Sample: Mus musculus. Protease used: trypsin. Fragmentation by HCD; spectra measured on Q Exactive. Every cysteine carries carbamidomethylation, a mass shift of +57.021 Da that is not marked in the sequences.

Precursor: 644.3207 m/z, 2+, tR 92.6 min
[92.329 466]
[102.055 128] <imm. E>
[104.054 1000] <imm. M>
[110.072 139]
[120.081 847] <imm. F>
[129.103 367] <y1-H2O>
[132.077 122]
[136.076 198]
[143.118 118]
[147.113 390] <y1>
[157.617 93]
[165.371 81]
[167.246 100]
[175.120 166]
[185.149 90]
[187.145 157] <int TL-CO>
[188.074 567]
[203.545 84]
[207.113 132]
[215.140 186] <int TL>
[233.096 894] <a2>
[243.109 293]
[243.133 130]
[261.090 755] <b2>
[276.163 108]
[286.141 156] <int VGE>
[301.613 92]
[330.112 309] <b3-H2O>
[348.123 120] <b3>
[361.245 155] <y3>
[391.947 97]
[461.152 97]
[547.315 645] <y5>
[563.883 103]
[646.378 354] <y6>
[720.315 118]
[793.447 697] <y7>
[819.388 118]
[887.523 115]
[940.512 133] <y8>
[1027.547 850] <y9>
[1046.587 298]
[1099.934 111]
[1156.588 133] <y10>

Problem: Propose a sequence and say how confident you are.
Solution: MESFFVGETLK
Estimated confidence: 99%

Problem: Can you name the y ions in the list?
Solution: y1, y3, y5, y6, y7, y8, y9 and y10.